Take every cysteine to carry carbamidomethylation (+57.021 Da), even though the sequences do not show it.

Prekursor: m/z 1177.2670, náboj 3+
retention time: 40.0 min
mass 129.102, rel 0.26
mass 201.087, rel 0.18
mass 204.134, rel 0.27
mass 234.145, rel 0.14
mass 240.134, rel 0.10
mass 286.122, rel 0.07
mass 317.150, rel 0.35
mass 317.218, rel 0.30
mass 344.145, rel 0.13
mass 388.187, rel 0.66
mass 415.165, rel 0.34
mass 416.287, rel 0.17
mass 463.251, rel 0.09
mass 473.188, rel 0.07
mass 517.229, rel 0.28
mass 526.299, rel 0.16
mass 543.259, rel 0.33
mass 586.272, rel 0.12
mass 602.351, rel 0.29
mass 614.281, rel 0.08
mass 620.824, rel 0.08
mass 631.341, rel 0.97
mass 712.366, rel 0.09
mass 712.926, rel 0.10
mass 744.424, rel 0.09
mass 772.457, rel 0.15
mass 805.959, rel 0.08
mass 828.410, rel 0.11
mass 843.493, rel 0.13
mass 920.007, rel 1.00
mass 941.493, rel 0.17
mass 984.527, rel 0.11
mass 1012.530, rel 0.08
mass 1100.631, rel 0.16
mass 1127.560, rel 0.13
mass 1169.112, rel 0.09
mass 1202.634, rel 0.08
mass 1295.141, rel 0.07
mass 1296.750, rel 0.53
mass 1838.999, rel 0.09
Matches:
1. IDDLEKNIADLMTQAGVEELESENKIPATQKS - 0.90
Mods: none
Precursor mass error: +8.1 ppm
Share of listed intensity explained: 29%
Cleavages seen: 12 of 31
Source protein: Heat shock factor-binding protein 1 (HSBP1, O75506)
Position in protein: 45-76
Order taken from the database: I1-D3, L4-E5, K6-N7, M12-E21, S22-K25, P27-A28, T29-Q30, K31-S32
Assignments: 234.145: y2+ | 344.145: b3+ | 463.251: y4+ | 473.188: DDLE internal | 526.299: PATQK internal | 586.272: b5+ | 620.824: b11++ | 631.341: y6+ | 744.424: y7+ | 828.410: b7+ | 941.493: b8+ | 1012.530: b9+ | 1127.560: b10+ | 1202.634: y11+ | 1295.141: y24++

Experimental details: Organism: Homo sapiens. Proteins from tissues or cells fractionated by SDS-PAGE (gel bands) or tryptic peptides fractionated by basic pH reversed-phase chromatography; fractions analysed by LC-MS/MS on LTQ Orbitrap Velos or Elite with high-resolution MS and MS/MS. Conditions of this sample: clinical group: histologically normal; time: fetal; material: ovary; extract: basic reversed-phase peptide fractionation; method: basic reversed-phase fractionation, LTQ Orbitrap Velos; fraction: 21. Which fragmentation method? HCD.